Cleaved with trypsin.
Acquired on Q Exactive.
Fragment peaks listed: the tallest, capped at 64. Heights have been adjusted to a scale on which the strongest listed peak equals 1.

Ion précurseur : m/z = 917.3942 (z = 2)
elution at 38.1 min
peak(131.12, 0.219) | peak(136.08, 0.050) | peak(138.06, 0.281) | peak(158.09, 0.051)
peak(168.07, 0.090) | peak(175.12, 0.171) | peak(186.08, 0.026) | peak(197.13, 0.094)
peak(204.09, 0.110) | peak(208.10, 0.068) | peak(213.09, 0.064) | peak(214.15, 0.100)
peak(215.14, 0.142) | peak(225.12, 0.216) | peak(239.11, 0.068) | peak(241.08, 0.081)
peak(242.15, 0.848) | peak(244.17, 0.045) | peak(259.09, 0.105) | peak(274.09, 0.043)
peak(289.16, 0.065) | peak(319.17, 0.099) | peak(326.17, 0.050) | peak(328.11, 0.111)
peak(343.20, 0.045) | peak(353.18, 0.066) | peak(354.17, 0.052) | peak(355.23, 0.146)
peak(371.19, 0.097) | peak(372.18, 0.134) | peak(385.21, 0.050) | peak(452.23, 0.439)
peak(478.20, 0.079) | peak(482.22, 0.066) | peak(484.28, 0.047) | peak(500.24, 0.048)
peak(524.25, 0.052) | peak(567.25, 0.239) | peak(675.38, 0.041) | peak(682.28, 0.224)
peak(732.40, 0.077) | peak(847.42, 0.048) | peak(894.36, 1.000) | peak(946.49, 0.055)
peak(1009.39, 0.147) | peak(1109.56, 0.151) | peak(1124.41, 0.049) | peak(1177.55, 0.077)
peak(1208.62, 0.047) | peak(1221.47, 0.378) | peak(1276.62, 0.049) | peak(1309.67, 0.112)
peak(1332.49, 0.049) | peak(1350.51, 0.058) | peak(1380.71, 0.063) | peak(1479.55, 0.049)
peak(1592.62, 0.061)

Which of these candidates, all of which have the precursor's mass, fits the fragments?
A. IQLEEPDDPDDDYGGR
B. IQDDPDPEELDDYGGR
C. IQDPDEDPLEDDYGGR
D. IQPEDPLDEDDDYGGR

A fits best. Series b and y, matched ions: 15 for A, 7 for B, 7 for C and 7 for D.

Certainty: near certain, 99%
Peak labels: 175.12: y1, 289.16: y3, 452.23: y4, 567.25: y5, 682.28: y6, 894.36: y8, 1009.39: y9, 1124.41: y10, 1221.47: y11, 1350.51: y12, 1479.55: y13, 1592.62: y14, 242.15: b2, 355.23: b3, 484.28: b4, 158.09: y1-17, 1332.49: y12-18, 225.12: b2-17, 214.15: a2, 213.09: int. PD, 241.08: int. EE-18, 259.09: int. EE, 328.11: int. PDD, 353.18: int. QLE-18, 354.17: int. LEE-18, 371.19: int. QLE, 372.18: int. LEE, 500.24: int. QLEE, 136.08: Imm-Y